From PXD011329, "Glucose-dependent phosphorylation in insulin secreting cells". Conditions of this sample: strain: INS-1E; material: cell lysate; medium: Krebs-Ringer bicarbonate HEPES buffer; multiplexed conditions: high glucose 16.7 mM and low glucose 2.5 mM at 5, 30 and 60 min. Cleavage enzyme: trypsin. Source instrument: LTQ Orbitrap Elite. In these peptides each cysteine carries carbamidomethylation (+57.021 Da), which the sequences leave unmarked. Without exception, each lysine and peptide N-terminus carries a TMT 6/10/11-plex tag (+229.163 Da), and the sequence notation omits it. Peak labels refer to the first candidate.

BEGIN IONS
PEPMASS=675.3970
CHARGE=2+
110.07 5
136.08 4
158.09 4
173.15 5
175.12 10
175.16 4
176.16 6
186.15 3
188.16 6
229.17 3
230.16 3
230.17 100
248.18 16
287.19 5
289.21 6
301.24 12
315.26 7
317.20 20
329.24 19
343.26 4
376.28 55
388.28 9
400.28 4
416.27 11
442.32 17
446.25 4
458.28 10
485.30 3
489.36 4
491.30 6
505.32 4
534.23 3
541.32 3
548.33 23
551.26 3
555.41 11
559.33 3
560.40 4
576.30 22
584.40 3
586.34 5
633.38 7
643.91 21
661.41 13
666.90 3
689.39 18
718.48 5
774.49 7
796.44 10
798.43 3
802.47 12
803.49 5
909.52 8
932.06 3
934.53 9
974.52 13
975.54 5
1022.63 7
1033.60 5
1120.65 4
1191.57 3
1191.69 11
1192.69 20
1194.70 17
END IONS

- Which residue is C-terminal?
  Lysine (K)

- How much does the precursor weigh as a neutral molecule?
  A neutral mass of 1348.779 Da follows from (m/z − 1.00728) × 2.

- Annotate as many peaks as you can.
  376.28 [y1], 491.30 [y2], 548.33 [y3], 661.41 [y4], 774.49 [y5], 934.53 [y6], 1033.60 [y7], 317.20 [b1], 416.27 [b2], 576.30 [b3], 689.39 [b4], 802.47 [b5], 974.52 [b7], 289.21 [a1], 388.28 [a2], 230.17 [tag ion]

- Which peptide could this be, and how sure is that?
  1) SVCLIGDK, secure, 99%

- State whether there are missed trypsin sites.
  There are none.

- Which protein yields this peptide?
  SWI/SNF related, matrix associated, actin dependent regulator of chromatin, subfamily a, member 5 (Smarca5, A0A8I5ZQQ5), residues 256 to 263.

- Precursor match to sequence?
  The calculated m/z is 675.3968, so the error is +0.3 ppm.